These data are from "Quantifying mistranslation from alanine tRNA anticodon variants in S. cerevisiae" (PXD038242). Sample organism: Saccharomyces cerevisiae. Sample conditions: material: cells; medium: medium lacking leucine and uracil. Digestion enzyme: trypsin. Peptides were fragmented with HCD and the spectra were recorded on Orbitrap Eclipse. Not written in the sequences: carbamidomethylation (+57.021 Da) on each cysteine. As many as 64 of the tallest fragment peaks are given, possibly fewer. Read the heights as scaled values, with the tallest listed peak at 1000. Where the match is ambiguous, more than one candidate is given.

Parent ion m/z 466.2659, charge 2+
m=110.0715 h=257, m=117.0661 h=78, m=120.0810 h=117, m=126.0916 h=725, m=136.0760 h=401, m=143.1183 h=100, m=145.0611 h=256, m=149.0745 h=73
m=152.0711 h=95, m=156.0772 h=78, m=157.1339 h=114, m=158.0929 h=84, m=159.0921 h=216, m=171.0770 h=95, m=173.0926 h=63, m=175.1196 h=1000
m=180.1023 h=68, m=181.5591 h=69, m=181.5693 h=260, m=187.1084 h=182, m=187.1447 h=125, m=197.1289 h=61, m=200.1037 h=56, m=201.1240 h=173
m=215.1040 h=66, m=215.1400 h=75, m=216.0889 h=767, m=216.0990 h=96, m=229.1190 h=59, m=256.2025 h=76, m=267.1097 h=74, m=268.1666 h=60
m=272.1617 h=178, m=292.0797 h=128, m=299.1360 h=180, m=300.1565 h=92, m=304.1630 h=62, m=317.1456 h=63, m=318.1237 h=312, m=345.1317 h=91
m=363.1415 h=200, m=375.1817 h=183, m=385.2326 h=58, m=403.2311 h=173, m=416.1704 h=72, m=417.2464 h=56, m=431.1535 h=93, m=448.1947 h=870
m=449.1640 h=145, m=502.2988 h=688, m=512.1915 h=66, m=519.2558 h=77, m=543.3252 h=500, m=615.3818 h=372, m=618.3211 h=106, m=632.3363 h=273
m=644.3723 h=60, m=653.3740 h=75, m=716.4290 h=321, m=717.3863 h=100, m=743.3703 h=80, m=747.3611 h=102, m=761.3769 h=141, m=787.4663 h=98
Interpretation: SGATIVVER, almost certain
Elemental formula: C39H70N12O14
Mass error: +4.1 ppm
Intensity explained: 29%
Bonds covered: 7 of 8
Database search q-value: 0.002
Protein match: Glutamate synthase [NADH] (GLT1, Q12680)
Location: 1436-1444
Species: Saccharomyces cerevisiae
Stretches of unproven order: S1-G2
Peaks accounted for: a2 at 117.07; b2 at 145.06; y1-17 at 158.09; y1 at 175.12; b3 at 216.10; b4-18 at 299.14; y2 at 304.16; b4 at 317.15; y7-18^2 at 385.23; y3 at 403.23; y4 at 502.30; y5 at 615.38; y6 at 716.43; y7 at 787.47